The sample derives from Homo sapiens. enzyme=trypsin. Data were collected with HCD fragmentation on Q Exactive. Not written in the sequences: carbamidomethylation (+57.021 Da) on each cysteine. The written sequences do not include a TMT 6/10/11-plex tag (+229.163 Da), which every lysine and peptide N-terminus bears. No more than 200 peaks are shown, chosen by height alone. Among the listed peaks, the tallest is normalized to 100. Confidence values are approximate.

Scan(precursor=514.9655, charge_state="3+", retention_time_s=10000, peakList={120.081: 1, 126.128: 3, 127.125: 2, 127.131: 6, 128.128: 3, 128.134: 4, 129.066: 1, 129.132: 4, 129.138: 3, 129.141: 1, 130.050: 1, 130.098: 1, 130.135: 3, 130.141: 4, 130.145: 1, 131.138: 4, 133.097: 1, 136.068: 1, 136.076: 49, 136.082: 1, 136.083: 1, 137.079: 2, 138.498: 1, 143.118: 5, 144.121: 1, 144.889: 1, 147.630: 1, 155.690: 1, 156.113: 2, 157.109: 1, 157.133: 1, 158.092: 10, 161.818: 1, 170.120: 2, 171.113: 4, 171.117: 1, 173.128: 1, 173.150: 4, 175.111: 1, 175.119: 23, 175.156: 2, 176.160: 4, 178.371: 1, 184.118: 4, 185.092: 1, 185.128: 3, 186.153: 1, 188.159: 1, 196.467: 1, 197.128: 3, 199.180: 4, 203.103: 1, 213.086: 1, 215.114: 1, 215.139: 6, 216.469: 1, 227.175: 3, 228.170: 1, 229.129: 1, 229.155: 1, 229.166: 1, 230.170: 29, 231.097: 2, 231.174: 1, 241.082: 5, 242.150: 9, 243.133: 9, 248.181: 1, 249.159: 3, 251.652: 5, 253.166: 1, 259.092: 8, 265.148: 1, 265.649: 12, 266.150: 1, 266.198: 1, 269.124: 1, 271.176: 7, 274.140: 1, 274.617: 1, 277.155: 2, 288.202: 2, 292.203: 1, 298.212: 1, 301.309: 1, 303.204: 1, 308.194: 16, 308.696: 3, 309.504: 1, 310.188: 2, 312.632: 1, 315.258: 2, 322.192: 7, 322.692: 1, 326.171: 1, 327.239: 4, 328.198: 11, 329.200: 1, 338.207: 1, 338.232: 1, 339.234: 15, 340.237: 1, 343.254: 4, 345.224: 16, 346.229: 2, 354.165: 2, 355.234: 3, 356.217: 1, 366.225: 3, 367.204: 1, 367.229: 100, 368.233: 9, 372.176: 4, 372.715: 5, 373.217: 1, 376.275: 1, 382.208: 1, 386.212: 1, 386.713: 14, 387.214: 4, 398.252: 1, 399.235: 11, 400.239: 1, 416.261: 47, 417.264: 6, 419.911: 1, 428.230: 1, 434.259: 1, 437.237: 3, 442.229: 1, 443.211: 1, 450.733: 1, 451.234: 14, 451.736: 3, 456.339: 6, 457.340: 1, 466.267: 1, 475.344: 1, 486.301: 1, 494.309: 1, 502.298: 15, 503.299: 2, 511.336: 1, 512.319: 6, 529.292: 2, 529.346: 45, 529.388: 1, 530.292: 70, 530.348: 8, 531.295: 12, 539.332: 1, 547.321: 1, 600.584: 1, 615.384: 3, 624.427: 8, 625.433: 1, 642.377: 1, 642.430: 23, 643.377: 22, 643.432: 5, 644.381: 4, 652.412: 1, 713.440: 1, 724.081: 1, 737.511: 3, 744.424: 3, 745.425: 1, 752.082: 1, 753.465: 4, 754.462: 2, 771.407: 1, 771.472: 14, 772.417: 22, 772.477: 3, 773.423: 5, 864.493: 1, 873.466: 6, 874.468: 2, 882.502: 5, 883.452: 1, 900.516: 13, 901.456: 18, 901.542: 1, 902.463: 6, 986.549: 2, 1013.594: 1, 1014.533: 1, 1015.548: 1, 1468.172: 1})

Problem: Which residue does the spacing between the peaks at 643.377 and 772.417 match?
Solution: Delta = 129.040; match: glutamate (E) (residue mass 129.043).

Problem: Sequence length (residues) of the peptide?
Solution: Its length is 11 residues.

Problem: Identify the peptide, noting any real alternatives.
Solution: {"HYLEELLAGLR": 0.99}

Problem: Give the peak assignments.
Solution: 126.128 (reporter ion), 127.125 (reporter ion), 127.131 (reporter ion), 128.128 (reporter ion), 128.134 (reporter ion), 129.066 (internal AG), 129.132 (reporter ion), 129.138 (reporter ion), 129.141 (reporter ion), 130.135 (reporter ion), 130.141 (reporter ion), 130.145 (reporter ion), 131.138 (reporter ion), 136.076 (imm Y), 137.079 (imm Y isotope), 143.118 (internal GL-CO), 144.121 (internal GL-CO isotope), 157.109 (y1-H2O+), 157.133 (internal LA-CO), 158.092 (y1-NH3+), 171.113 (internal GL), 175.119 (y1+), 184.118 (b1++), 185.128 (internal LA), 199.180 (internal LL-CO), 215.139 (internal LE-CO), 227.175 (internal LL), 230.170 (intact tag), 231.097 (internal EE-CO), 231.174 (intact tag isotope), 241.082 (internal EE-H2O), 242.150 (internal LAG), 243.133 (internal LE), 249.159 (internal YL-CO), 259.092 (internal EE), 265.649 (b2++), 266.150 (b2++ isotope), 271.176 (y2-NH3+), 277.155 (internal YL), 288.202 (y2+), 298.212 (internal LLA), 322.192 (b3++), 322.692 (b3++ isotope), 328.198 (y3-NH3+), 329.200 (y3-NH3+ isotope), 338.207 (internal ELL-H2O), 339.234 (a1+), 340.237 (a1+ isotope), 345.224 (y3+), 346.229 (y3+ isotope), 354.165 (internal LEE-H2O), 355.234 (internal LLAG), 356.217 (internal ELL), 367.229 (b1+), 368.233 (b1+ isotope), 372.176 (internal LEE), 386.713 (b4++), 387.214 (b4++ isotope), 398.252 (y4-H2O+), 399.235 (y4-NH3+), 400.239 (y4-NH3+ isotope), 416.261 (y4+), 417.264 (y4+ isotope), 442.229 (b5-H2O++), 451.234 (b5++), 451.736 (b5++ isotope), 502.298 (a2+), 503.299 (a2+ isotope), 512.319 (y5-NH3+), 529.346 (y5+), 530.292 (b2+), 530.348 (y5+ isotope), 531.295 (b2+ isotope), 615.384 (a3+), 642.430 (y6+), 643.377 (b3+), 643.432 (y6+ isotope), 644.381 (b3+ isotope), 744.424 (a4+), 745.425 (a4+ isotope), 753.465 (y7-H2O+), 754.462 (y7-H2O+ isotope), 771.472 (y7+), 772.417 (b4+), 772.477 (y7+ isotope), 773.423 (b4+ isotope), 873.466 (a5+), 874.468 (a5+ isotope), 882.502 (y8-H2O+), 883.452 (b5-H2O+), 900.516 (y8+), 901.456 (b5+), 902.463 (b5+ isotope), 1013.594 (y9+)